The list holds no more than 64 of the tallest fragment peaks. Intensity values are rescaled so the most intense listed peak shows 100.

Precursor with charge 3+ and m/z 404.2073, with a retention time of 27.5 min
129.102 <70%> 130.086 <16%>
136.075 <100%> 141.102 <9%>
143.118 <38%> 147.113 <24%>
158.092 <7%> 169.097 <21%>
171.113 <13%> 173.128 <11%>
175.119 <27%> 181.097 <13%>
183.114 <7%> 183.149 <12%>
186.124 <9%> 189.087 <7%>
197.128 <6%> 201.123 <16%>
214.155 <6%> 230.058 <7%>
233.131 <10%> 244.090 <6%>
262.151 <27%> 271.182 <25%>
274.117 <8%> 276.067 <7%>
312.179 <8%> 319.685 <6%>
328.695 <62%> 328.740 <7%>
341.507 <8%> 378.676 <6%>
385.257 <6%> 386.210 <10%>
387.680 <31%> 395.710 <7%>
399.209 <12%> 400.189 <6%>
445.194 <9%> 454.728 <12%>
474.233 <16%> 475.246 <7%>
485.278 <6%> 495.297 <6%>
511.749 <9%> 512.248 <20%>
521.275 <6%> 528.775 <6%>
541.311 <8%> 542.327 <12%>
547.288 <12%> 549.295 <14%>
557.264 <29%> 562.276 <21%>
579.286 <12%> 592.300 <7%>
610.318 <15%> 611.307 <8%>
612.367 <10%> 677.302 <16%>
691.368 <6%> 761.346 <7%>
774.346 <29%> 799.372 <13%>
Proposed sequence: AVQLSTHPDSR
Confidence: 90%
Chemical formula: C50H83N17O18 | Theoretical neutral mass: 1209.6102 Da | Error: -8.4 ppm | Share of listed intensity explained: 19% | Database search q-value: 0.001 | Source protein: Microtubule-actin cross-linking factor 1 isoform X11 (Macf1, A0A9J7GPF6) | Protein's organism: Cricetulus griseus | Measured neutral mass: 1209.600 Da | Order taken from the database: A1-V2, Q3-L4, S5-H7, P8-D9
Assignments: a2 at 143.12; y1-NH3 at 158.09; b2 at 171.11; y1 at 175.12; y2 at 262.15; y7^2+ at 400.19; y4 at 474.23; b9^2+ at 475.25; y9-H2O^2+ at 511.75; y9-NH3^2+ at 512.25; y7 at 799.37

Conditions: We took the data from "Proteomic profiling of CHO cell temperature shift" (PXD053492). The sample was obtained from Cricetulus griseus. Sample details: strain: CHO-K1 (monoclonal antibody producing); material: cells; medium: SFM-II; treatment: 37 °C (no shift). The digesting enzyme was trypsin. Instrument: Orbitrap Eclipse; fragmentation: HCD.